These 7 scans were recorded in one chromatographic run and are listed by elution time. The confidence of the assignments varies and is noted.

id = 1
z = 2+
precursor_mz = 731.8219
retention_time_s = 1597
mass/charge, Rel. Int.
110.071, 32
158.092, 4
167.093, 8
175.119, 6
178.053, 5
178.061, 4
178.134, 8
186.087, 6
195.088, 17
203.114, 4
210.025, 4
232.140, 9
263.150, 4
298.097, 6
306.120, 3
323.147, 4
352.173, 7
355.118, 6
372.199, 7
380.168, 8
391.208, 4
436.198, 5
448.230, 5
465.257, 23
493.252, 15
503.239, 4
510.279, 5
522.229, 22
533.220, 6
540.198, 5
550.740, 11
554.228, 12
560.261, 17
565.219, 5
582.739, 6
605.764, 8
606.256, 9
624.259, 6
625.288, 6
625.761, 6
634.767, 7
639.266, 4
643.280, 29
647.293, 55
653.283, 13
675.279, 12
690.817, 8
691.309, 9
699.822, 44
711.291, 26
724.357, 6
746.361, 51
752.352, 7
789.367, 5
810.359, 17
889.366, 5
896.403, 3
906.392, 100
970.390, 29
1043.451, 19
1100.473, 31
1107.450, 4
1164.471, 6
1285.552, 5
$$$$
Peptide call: IGQGHC[Carbamidomethyl]VSGMGM[Oxidation]GR
Confidence in the match: good, 85%
Competing matches: IGQGHC[Carbamidomethyl]VSGM[Oxidation]GMGR - speculative, 15%
Fragment annotation, taking the likeliest candidate: 175.119 [y1] | 232.140 [y2] | 436.198 [y4] | 624.259 [y6] | 711.291 [y7] | 810.359 [y8] | 970.390 [y9] | 1107.450 [y10] | 554.228 [y10++] | 1164.471 [y11] | 582.739 [y11++] | 675.279 [y13++] | 493.252 [b5] | 653.283 [b6] | 752.352 [b7] | 896.403 [b9] | 158.092 [y1-NH3] | 372.199 [y4-CH4SO] | 503.239 [y5-CH4SO] | 560.261 [y6-CH4SO] | 647.293 [y7-CH4SO] | 746.361 [y8-CH4SO] | 906.392 [y9-CH4SO] | 1043.451 [y10-CH4SO] | 522.229 [y10-CH4SO++] | 1100.473 [y11-CH4SO] | 550.740 [y11-CH4SO++] | 1285.552 [y13-CH4SO] | 643.280 [y13-CH4SO++] | 465.257 [a5] | 625.288 [a6] | 724.357 [a7] | 699.822 [precursor-CH4SO++] | 323.147 [int(QGH)] | 355.118 [int(GHC[Carbamidomethyl])] | 380.168 [int(GQGH)] | 110.071 [imm. H]

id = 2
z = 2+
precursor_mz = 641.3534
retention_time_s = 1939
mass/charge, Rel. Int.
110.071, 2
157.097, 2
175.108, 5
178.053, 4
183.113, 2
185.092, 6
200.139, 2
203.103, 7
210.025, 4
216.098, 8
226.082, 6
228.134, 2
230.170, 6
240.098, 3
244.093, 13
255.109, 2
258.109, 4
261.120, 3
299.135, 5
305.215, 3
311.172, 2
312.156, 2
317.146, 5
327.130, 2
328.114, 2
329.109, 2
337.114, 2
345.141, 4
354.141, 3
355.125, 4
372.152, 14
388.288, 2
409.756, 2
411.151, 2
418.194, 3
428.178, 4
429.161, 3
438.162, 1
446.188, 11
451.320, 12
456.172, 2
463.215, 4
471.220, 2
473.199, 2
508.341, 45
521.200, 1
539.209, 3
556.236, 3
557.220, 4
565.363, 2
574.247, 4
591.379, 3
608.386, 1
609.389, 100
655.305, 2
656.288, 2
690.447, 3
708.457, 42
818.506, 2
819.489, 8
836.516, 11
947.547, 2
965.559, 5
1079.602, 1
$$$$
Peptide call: TTNEQVTGK[TMTpro]
Confidence in the match: firm, 99%
Fragment annotation: 451.320 [y1] | 508.341 [y2] | 609.389 [y3] | 708.457 [y4] | 836.516 [y5] | 965.559 [y6] | 1079.602 [y7] | 203.103 [b2] | 317.146 [b3] | 446.188 [b4] | 574.247 [b5] | 591.379 [y3-H2O] | 690.447 [y4-H2O] | 818.506 [y5-H2O] | 819.489 [y5-NH3] | 409.756 [y5-H2O++] | 947.547 [y6-H2O] | 185.092 [b2-H2O] | 299.135 [b3-H2O] | 428.178 [b4-H2O] | 429.161 [b4-NH3] | 556.236 [b5-H2O] | 557.220 [b5-NH3] | 655.305 [b6-H2O] | 656.288 [b6-NH3] | 175.108 [a2] | 418.194 [a4] | 200.139 [int(QV-CO)] | 216.098 [int(TN)] | 226.082 [int(NE-H2O)] | 228.134 [int(QV)] | 240.098 [int(EQ-H2O)] | 244.093 [int(NE)] | 258.109 [int(EQ)] | 327.130 [int(TNE-H2O)] | 345.141 [int(TNE)] | 354.141 [int(NEQ-H2O)] | 372.152 [int(NEQ)] | 471.220 [int(NEQV)] | 473.199 [int(TNEQ)] | 305.215 [cleaved tag]

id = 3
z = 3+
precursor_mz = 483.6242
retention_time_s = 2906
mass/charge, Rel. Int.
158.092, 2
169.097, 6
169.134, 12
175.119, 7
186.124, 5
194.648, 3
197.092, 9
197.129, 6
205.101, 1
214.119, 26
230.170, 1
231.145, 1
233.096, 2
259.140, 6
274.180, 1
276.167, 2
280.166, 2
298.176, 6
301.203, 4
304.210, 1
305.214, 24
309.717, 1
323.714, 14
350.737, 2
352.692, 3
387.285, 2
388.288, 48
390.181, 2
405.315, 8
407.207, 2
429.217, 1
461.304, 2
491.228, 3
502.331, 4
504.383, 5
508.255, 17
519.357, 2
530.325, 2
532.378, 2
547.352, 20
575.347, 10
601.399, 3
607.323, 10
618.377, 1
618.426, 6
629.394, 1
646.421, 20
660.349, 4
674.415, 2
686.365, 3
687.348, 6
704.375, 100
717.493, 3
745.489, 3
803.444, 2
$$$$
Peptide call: VNK[TMTpro]VPVTMTR
Confidence in the match: firm, 99%
Fragment annotation: 175.119 [y1] | 276.167 [y2] | 407.207 [y3] | 508.255 [y4] | 607.323 [y5] | 704.375 [y6] | 352.692 [y6++] | 803.444 [y7] | 618.377 [y8++] | 214.119 [b2] | 646.421 [b3] | 323.714 [b3++] | 745.489 [b4] | 158.092 [y1-NH3] | 259.140 [y2-NH3] | 390.181 [y3-NH3] | 491.228 [y4-NH3] | 686.365 [y6-H2O] | 687.348 [y6-NH3] | 197.092 [b2-NH3] | 629.394 [b3-NH3] | 186.124 [a2] | 618.426 [a3] | 717.493 [a4] | 169.134 [int(VP-CO)] | 197.129 [int(VP)] | 205.101 [int(TM-CO)] | 233.096 [int(TM)] | 280.166 [int(PVT-H2O)] | 298.176 [int(PVT)] | 429.217 [int(PVTM)] | 504.383 [int(K[TMTpro]V-CO)] | 519.357 [int(NK[TMTpro]-CO)] | 532.378 [int(K[TMTpro]V)] | 547.352 [int(NK[TMTpro])] | 305.214 [cleaved tag]

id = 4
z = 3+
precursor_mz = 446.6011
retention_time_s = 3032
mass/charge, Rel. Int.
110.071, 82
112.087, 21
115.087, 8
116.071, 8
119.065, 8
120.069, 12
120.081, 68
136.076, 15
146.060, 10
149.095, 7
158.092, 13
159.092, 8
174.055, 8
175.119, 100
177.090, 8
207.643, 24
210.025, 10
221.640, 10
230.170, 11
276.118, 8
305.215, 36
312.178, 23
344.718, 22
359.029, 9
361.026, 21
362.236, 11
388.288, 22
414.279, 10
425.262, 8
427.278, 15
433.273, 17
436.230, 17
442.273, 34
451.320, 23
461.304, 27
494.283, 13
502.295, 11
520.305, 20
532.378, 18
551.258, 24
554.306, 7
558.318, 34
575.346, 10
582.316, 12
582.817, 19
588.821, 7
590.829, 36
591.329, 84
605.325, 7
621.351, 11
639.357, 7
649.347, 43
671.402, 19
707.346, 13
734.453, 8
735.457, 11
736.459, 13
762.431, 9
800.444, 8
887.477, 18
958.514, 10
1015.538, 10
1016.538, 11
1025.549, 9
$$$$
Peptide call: [TMTpro]-GASEIMLRR as its M+1 isotope
Confidence in the match: good, 90%
Fragment annotation: 175.119 [y1] | 575.346 [y4] | 344.718 [y5++] | 362.236 [b1] | 433.273 [b2] | 520.305 [b3] | 649.347 [b4] | 762.431 [b5] | 158.092 [y1-NH3] | 427.278 [y3-NH3] | 558.318 [y4-NH3] | 671.402 [y5-NH3] | 800.444 [y6-NH3] | 887.477 [y7-NH3] | 958.514 [y8-NH3] | 502.295 [b3-H2O] | 621.351 [a4] | 112.087 [imm. R-NH3] | 305.215 [cleaved tag]

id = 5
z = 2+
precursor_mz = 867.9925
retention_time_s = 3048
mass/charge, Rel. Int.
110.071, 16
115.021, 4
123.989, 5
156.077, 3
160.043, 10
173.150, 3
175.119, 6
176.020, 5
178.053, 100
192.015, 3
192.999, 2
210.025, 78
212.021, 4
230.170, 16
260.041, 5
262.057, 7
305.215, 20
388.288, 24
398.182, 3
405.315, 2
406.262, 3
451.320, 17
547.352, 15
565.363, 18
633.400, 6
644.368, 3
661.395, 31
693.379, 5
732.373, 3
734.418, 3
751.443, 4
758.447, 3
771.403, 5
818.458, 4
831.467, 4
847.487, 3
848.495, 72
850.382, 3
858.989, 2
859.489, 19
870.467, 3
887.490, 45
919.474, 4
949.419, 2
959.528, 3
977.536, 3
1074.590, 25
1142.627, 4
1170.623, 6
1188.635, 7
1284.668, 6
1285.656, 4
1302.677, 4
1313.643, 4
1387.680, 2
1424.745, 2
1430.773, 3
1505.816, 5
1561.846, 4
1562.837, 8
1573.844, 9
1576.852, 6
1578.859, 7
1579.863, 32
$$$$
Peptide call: [TMTpro]-KNNPEPWNK[TMTpro]
Confidence in the match: tentative, 55%
Competing matches: K[TMTpro]NNPEPWNK[TMTpro] - tentative, 45%
Fragment annotation, taking the likeliest candidate: 451.320 [y1] | 565.363 [y2] | 751.443 [y3] | 848.495 [y4] | 977.536 [y5] | 1074.590 [y6] | 1188.635 [y7] | 1302.677 [y8] | 547.352 [b2] | 661.395 [b3] | 758.447 [b4] | 887.490 [b5] | 1170.623 [b7] | 1284.668 [b8] | 734.418 [y3-NH3] | 831.467 [y4-NH3] | 959.528 [y5-H2O] | 1285.656 [y8-NH3] | 644.368 [b3-NH3] | 870.467 [b5-NH3] | 405.315 [a1] | 633.400 [a3] | 1142.627 [a7] | 858.989 [precursor-H2O++] | 398.182 [int(PWN)] | 305.215 [cleaved tag]

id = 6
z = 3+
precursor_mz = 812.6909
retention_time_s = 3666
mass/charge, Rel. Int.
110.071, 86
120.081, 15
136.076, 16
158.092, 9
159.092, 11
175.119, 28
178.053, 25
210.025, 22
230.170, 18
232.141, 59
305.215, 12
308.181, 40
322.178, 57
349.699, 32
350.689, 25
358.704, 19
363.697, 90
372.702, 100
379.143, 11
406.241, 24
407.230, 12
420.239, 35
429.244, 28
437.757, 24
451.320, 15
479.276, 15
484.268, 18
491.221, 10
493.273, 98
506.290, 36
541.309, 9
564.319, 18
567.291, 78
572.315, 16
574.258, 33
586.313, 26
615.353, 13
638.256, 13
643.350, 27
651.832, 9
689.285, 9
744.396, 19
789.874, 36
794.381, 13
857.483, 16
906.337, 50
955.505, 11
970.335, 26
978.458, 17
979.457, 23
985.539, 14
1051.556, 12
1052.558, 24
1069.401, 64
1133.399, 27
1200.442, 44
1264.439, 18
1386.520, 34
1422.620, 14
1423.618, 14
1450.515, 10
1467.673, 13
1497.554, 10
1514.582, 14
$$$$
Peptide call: [TMTpro]-GGSHTLQWMYGC[Carbamidomethyl]DM[Oxidation]GSDGR as its M+1 isotope
Confidence in the match: firm, 99%
Fragment annotation: 175.119 [y1] | 232.141 [y2] | 491.221 [y5] | 638.256 [y6] | 970.335 [y9] | 1133.399 [y10] | 1264.439 [y11] | 1450.515 [y12] | 506.290 [b3] | 643.350 [b4] | 322.178 [b4++] | 744.396 [b5] | 372.702 [b5++] | 857.483 [b6] | 429.244 [b6++] | 985.539 [b7] | 493.273 [b7++] | 586.313 [b8++] | 651.832 [b9++] | 158.092 [y1-NH3] | 574.258 [y6-CH4SO] | 689.285 [y7-CH4SO] | 906.337 [y9-CH4SO] | 1069.401 [y10-CH4SO] | 1200.442 [y11-CH4SO] | 1386.520 [y12-CH4SO] | 1514.582 [y13-CH4SO] | 363.697 [b5-H2O++] | 420.239 [b6-H2O++] | 484.268 [b7-H2O++] | 615.353 [a4] | 110.071 [imm. H] | 136.076 [imm. Y] | 159.092 [imm. W] | 305.215 [cleaved tag]

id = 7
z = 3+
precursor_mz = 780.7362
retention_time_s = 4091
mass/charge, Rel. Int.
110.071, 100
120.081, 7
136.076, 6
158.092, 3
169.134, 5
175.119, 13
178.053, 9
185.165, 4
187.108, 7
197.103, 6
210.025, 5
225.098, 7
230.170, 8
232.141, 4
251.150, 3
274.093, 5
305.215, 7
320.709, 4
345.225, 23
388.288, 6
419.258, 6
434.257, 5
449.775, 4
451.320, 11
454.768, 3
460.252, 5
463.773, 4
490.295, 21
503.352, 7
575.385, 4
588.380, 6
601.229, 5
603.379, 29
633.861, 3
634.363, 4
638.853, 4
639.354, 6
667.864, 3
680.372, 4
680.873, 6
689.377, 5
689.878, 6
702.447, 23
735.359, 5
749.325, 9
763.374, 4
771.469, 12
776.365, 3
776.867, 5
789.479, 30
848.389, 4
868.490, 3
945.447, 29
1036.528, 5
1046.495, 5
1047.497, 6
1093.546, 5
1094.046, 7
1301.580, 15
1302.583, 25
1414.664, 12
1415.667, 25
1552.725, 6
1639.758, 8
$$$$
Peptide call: [TMTpro]-NALVSHLD[Dehydrated]GTTPVC[Carbamidomethyl]EDIGR
Confidence in the match: tentative, 50%
Competing matches: [TMTpro]-NALVSHLDGT[Dehydrated]TPVC[Carbamidomethyl]EDIGR - tentative, 40%; none of these - speculative, 10%
Fragment annotation, taking the likeliest candidate: 175.119 [y1] | 232.141 [y2] | 345.225 [y3] | 460.252 [y4] | 749.325 [y6] | 848.389 [y7] | 945.447 [y8] | 1046.495 [y9] | 1301.580 [y12] | 1414.664 [y13] | 776.365 [y14++] | 419.258 [b1] | 490.295 [b2] | 603.379 [b3] | 702.447 [b4] | 789.479 [b5] | 463.773 [b6++] | 158.092 [y1-NH3] | 771.469 [b5-H2O] | 454.768 [b6-H2O++] | 638.853 [b10-H2O++] | 689.377 [b11-H2O++] | 575.385 [a3] | 187.108 [int(VS)] | 197.103 [int(SH-CO)] | 225.098 [int(SH)] | 251.150 [int(HL)] | 601.229 [int(PVC[Carbamidomethyl]ED)] | 110.071 [imm. H] | 305.215 [cleaved tag] | 689.878 [b11-H2O++ 13C] | 776.867 [y14++ 13C] | 1047.497 [y9 13C]

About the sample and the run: Species listed for the study: Acyrthosiphon pisum and Mus musculus. Experimental condition: material: tissue membrane protein fraction (pooled TMT mix of six tissues); tmt channels: kidney, heart, brain, liver, brown adipose tissue, white adipose tissue (2 replicates each), tissue mixture; extract: SDC-ACE enriched de-palmitoylated peptides; method: TMTpro labelling, high pH RP fractionation, Orbitrap Exploris 480, HCD; fraction: high pH fraction 05. Enzyme used for proteolysis: trypsin. Fragmentation: HCD.